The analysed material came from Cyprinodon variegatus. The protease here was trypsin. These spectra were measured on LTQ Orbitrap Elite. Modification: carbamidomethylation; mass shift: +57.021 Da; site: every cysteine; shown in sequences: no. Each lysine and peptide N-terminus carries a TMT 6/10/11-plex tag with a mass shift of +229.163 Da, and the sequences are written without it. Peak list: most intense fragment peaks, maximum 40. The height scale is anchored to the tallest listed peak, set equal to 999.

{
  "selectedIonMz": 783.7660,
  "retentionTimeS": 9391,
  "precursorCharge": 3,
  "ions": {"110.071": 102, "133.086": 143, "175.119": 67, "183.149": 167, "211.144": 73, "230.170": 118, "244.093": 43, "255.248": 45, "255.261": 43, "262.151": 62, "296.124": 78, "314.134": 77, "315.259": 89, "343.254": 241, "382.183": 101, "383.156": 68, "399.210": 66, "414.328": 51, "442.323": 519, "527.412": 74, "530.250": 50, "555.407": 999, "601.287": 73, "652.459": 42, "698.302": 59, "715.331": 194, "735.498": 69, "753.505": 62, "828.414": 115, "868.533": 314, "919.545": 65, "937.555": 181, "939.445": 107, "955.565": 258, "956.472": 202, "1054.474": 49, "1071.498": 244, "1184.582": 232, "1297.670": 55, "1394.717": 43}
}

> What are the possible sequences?
IVLPTDSPILDQINAMHSR (prob. 0.99)

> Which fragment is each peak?
175.119 -> y1 +R, 262.151 -> y2 +S, 399.210 -> y3 +H, 530.250 -> y4 +M, 601.287 -> y5 +A, 715.331 -> y6 +N, 828.414 -> y7 +I, 956.472 -> y8 +Q, 1071.498 -> y9 +D, 1184.582 -> y10 +L, 1297.670 -> y11 +I, 1394.717 -> y12 +P, 343.254 -> b1 +I, 442.323 -> b2 +V, 555.407 -> b3 +L, 652.459 -> b4 +P, 753.505 -> b5 +T, 868.533 -> b6 +D, 955.565 -> b7 +S, 382.183 -> y3-NH3, 698.302 -> y6-NH3, 939.445 -> y8-NH3, 1054.474 -> y9-NH3, 735.498 -> b5-H2O, 937.555 -> b7-H2O, 315.259 -> a1, 414.328 -> a2, 527.412 -> a3, 183.149 -> internal LP-CO, 211.144 -> internal LP, 244.093 -> internal DQ, 296.124 -> internal PTD-H2O, 314.134 -> internal PTD, 110.071 -> imm(H), 230.170 -> intact tag

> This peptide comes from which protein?
Beta-ureidopropionase (A0A3Q2FY25), residues 81 to 99.